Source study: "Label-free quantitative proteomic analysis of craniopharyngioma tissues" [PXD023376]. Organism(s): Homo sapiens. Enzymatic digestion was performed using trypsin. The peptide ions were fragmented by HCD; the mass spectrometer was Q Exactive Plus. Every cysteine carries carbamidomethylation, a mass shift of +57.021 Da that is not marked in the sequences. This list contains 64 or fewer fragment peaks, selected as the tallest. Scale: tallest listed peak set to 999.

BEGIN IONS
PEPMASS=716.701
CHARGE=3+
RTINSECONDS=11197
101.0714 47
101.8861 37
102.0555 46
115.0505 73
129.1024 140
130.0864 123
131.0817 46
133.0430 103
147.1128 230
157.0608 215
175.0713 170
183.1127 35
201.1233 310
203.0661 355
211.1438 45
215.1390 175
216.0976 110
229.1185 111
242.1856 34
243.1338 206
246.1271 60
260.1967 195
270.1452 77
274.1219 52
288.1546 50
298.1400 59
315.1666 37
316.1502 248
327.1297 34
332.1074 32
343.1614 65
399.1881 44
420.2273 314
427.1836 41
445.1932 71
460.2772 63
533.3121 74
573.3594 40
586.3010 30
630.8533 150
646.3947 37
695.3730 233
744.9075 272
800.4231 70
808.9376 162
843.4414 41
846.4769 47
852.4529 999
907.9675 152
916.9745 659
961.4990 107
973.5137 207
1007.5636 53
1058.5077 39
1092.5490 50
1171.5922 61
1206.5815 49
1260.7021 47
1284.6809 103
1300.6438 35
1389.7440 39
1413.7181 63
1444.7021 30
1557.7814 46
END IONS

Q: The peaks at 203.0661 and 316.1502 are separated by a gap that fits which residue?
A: Observed difference: 113.0841. Matching residue: leucine or isoleucine (L/I). Residue mass: 113.0841.

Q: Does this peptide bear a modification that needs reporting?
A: No modification to report.

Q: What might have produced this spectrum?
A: SDLESQVESLREELICLK
Confidence in the match: firm

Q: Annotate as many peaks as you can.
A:
101.0714 immonium Q
102.0555 immonium E
129.1024 y_1-H2O
130.0864 y_1-NH3
133.0430 immonium C(cam)
147.1128 y_1
175.0713 a_2
183.1127 SL-H2O internal
201.1233 SL internal
203.0661 b_2
215.1390 LE-CO internal
216.0976 SQ internal
229.1185 DL internal
242.1856 y_2-H2O
243.1338 LE internal
246.1271 IC-CO internal
260.1967 y_2
274.1219 IC internal
288.1546 a_3
298.1400 b_3-H2O
315.1666 SQV internal
316.1502 b_3
420.2273 y_3
427.1836 b_4-H2O
445.1932 b_4
533.3121 y_4
630.8533 y_10^2
646.3947 y_5
695.3730 y_11^2
744.9075 y_12^2
800.4231 y_13-NH3^2
808.9376 y_13^2
843.4414 y_14-H2O^2
852.4529 y_14^2
907.9675 y_15-H2O^2
916.9745 y_15^2
973.5137 y_16^2
1260.7021 y_10
1389.7440 y_11

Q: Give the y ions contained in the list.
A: y1, y2, y3, y4, y5, y10, y11, y12, y13, y14, y15 and y16.

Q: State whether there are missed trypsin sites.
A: 1 found, after R11.

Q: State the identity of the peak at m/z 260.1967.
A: Ion: y_2. m/z: 260.1967. Corresponds to the last 2 residues (LK), charge 1+.